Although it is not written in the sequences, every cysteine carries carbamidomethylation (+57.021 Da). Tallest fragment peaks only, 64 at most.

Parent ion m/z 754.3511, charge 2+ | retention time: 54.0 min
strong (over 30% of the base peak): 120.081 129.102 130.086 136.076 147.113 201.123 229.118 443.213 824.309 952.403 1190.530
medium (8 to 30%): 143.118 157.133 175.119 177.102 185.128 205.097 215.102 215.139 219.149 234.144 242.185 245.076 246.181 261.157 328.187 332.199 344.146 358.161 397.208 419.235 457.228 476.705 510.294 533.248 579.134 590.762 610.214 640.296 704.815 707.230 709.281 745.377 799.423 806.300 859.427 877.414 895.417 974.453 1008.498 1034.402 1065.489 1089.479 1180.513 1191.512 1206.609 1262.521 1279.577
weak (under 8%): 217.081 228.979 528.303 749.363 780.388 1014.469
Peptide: GFLTDDNDNDIIR, 99%
Elemental formula: C63H98N18O25; Monoisotopic mass: 1506.6951 Da; Explained intensity: 15%; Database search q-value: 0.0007
What each peak is: imm. F at 120.081 | y10 at 1190.530 | y9 at 1089.479 | a2 at 177.102 | b2 at 205.097 | y1 at 175.119 | y8 at 974.453 | y7 at 859.427 | y6 at 745.377

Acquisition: The sample: organism: Metallosphaera javensis and Candidatus Micrarchaeota ARM-1; material: whole cells; treatment: co-culture with symbiont ARM-1. The proteins were cleaved with trypsin. The peptide ions were fragmented by HCD; the mass spectrometer was Orbitrap Exploris 480.